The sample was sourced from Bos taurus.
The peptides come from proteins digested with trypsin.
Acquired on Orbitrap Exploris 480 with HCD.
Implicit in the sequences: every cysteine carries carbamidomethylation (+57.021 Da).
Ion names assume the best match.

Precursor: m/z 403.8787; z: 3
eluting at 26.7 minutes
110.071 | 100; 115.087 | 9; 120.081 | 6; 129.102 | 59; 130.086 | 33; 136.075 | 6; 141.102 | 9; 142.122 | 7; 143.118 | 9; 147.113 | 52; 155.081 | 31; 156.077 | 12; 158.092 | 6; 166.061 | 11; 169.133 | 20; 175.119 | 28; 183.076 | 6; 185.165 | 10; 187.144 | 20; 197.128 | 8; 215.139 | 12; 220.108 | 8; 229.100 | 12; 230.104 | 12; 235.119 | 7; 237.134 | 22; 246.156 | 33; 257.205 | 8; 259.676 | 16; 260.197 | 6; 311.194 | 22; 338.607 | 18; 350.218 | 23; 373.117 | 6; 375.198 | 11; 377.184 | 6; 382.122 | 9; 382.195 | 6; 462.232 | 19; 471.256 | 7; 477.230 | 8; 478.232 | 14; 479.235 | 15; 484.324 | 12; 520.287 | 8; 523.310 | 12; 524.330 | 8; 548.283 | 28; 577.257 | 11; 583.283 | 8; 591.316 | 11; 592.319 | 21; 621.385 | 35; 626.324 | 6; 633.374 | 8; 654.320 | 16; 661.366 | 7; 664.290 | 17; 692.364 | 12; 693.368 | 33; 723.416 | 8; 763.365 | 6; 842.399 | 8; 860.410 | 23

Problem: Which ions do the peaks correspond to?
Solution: 110.071 imm(H), 158.092 y_1-NH3, 175.119 y_1, 185.165 a_2, 246.156 y_2, 350.218 b_3, 375.198 y_3, 462.232 y_4, 577.257 y_5, 633.374 b_6, 664.290 y_6, 763.365 y_7, 842.399 y_8-H2O, 860.410 y_8

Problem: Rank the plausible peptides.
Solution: LVHPVSDSEAR
Match probability: 0.99

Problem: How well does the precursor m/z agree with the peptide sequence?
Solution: Calculated m/z: 403.8789; error: -0.6 ppm.

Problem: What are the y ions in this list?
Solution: y1, y2, y3, y4, y5, y6, y7 and y8.

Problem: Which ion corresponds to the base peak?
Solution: The ion imm(H) accounts for m/z 110.071: the immonium ion of histidine.

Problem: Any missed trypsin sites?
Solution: Missed sites: 0.